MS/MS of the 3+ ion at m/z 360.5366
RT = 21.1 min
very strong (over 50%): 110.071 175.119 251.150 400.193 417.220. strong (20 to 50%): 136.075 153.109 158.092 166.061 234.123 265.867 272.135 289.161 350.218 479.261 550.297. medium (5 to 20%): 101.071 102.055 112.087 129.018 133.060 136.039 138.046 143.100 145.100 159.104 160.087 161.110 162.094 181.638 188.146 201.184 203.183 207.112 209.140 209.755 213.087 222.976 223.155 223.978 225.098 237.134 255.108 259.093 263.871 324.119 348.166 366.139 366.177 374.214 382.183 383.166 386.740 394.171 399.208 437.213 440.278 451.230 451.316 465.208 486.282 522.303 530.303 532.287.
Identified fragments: 175.119 [y(1) +R], 289.161 [y(2) +N], 417.220 [y(3) +Q], 530.303 [y(4) +L], 251.150 [b(2) +LH], 350.218 [b(3) +V], 479.261 [b(4) +E], 550.297 [b(5) +A], 158.092 [y(1)-NH3], 272.135 [y(2)-NH3], 399.208 [y(3)-H2O], 400.193 [y(3)-NH3], 532.287 [b(5)-H2O], 223.155 [a(2)], 522.303 [a(5)], 209.140 [internal-HV-CO], 237.134 [internal-HV], 348.166 [internal-HVE-H2O], 366.177 [internal-HVE], 437.213 [internal-HVEA], 101.071 [Q immonium], 102.055 [E immonium], 110.071 [H immonium], 112.087 [R-NH3 immonium]
Proposed peptides:
  LHVEALQNR, probability 0.99
Modified residues: none | Monoisotopic mass: 1078.5883 Da | Precursor mass error: -0.3 ppm | Cleavages seen: 7 of 8 | Precursor neutral mass: 1078.588 Da | Stretches of unproven order: L1-H2

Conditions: Organism of origin: Triticum aestivum. enzyme=trypsin. MS instrument: Q Exactive HF.